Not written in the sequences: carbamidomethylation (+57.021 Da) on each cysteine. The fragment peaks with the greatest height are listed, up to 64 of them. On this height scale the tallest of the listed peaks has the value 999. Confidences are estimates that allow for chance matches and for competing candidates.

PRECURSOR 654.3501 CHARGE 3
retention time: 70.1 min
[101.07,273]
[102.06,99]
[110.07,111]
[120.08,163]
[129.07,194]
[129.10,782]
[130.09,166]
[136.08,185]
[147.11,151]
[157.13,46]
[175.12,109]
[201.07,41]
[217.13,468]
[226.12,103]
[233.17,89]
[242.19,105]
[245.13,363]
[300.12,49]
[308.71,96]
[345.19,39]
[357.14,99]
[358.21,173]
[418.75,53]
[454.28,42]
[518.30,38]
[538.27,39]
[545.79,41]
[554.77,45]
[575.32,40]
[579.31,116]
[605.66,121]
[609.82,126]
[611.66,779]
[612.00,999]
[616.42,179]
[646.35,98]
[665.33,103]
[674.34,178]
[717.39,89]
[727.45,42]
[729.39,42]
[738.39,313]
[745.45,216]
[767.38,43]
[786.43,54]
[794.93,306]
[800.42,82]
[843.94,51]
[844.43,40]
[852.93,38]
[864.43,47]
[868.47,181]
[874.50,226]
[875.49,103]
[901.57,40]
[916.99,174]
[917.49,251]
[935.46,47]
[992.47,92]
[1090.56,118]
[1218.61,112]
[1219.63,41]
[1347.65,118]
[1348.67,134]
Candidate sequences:
- GAPFLKEGASEEEIRLSK - 99%
PTMs: none
Molecular formula: C86H141N23O29
Intensity explained: 66%
Protein: Liver carboxylesterase 1 (CES1, P23141)
Taxon: Homo sapiens
Identified fragments: 101.07: a2, 102.06: imm E, 120.08: imm F, 129.07: b2, 129.10: y1-18, 130.09: y1-17, 147.11: y1, 226.12: b3, 308.71: y5^2, 358.21: int. PFL, 518.30: int. FLKE, 545.79: y9^2, 579.31: y15^3, 609.82: y11^2, 611.66: y16^3, 612.00: y16^3 M+1, 616.42: y5, 665.33: y12-18^2, 674.34: y12^2, 727.45: y6-18, 729.39: y13-18^2, 738.39: y13^2, 745.45: y6, 794.93: y14^2, 868.47: y15^2, 874.50: y7, 916.99: y16^2, 917.49: y16^2 M+1

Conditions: Taxonomy: Homo sapiens. Sample details: material: peripheral blood mononuclear cells; treatment: inflammatory stimulation plus dexamethasone; extract: cytoplasmic proteins. Precursor fragmentation: HCD.